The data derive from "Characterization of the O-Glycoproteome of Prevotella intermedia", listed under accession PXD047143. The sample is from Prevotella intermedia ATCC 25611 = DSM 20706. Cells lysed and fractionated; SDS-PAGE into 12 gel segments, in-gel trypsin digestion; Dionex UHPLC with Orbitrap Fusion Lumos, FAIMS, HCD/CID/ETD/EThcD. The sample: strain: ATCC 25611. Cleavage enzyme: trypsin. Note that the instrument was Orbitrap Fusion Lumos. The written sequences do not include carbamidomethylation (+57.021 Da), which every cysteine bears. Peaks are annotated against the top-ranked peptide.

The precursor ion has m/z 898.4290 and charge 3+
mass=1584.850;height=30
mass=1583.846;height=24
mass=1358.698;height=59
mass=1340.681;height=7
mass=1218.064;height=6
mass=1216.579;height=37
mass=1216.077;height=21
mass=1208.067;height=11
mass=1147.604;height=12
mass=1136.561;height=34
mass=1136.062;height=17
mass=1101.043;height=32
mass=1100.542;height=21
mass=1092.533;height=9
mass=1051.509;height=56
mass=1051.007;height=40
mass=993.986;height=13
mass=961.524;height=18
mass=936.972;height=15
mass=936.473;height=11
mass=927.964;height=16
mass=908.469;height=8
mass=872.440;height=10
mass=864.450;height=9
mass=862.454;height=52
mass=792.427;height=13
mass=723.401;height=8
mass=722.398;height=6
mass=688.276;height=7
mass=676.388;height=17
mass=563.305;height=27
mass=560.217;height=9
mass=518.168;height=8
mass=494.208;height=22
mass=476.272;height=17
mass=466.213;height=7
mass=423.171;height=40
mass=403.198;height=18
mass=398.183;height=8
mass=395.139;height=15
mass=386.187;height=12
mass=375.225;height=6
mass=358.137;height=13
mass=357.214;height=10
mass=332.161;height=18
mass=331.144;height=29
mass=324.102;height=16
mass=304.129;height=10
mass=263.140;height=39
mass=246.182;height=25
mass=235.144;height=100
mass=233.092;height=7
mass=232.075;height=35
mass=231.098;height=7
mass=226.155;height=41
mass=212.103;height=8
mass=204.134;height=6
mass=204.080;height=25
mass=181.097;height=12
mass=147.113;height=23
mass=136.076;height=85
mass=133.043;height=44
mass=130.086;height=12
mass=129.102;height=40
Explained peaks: 147.113: y1 +K; 246.182: y2 +V; 375.225: y3 +E; 476.272: y4 +T; 563.305: y5 +S; 676.388: y6 +L; 862.454: y8 +GE; 961.524: y9 +V; 1147.604: y10 +W; 1358.698: y12 +PN; 1583.846: y14 +PK; 792.427: y14++; 872.440: y15++ +C; 936.473: y16++ +Q; 993.986: y17++ +D; 1051.007: y18++ +N; 1100.542: y19++ +V; 1136.062: y20++ +A; 1216.077: y21++ +C; 263.140: b2 +VY; 423.171: b3 +C; 494.208: b4 +A; 129.102: y1-H2O; 130.086: y1-NH3; 357.214: y3-H2O; 1340.681: y12-H2O; 927.964: y16-NH3++; 235.144: a2; 466.213: a4; 204.080: int CA-CO; 212.103: int PN; 226.155: int PK; 231.098: int TE; 232.075: int CA; 324.102: int YC; 331.144: int CAV; 358.137: int NDQ; 386.187: int CPK; 395.139: int YCA; 398.183: int PNW; 518.168: int NDQC; 722.398: int PKPNWV; 133.043: imm(C(cam)); 136.076: imm(Y); 936.972: y16++ iso1; 1051.509: y18++ iso1; 1101.043: y19++ iso1; 1136.561: y20++ iso1; 1216.579: y21++ iso1; 1584.850: y14 iso1
First choice: VYCAVNDQCPKPNWVGELSTEVK
Assignment confidence: very high, 99%
Other candidates: none in contention
Modifications: only the fixed ones | Molecular formula: C117H181N31O38S2 | Matched intensity: 90% | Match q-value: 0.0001 | Order taken from the database: V1-Y2, P10-K11, P12-N13, G16-E17